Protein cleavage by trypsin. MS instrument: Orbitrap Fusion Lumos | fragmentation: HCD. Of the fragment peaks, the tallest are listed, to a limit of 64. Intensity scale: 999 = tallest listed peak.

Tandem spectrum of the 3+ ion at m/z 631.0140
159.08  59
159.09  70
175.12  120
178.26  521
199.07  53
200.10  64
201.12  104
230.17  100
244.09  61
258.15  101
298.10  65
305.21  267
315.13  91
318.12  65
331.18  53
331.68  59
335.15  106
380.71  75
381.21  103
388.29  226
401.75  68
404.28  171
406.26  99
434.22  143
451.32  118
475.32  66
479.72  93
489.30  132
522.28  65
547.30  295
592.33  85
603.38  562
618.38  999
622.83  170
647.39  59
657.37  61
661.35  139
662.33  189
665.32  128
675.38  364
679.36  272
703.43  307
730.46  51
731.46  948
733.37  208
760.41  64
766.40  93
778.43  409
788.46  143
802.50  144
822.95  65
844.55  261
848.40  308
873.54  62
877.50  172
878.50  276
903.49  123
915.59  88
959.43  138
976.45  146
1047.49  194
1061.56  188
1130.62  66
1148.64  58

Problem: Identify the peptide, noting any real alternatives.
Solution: [TMTpro]-VVDLLAQDADIVC[Carbamidomethyl]R
ID confidence: 0.99

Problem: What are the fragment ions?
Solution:
mz,ion
175.12,y1
335.15,y2
434.22,y3
547.30,y4
662.33,y5
733.37,y6
848.40,y7
976.45,y8
1047.49,y9
404.28,b1
618.38,b3
731.46,b4
844.55,b5
915.59,b6
318.12,y2-NH3
959.43,y8-NH3
479.72,y8-H2O^2+
200.10,internal-AQ
244.09,internal-QD
315.13,internal-AQD
305.21,tag ion

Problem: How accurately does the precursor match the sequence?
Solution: Calculation gives m/z 631.0141, hence an error of -0.2 ppm.

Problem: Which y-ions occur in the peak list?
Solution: y1, y2, y3, y4, y5, y6, y7, y8 and y9.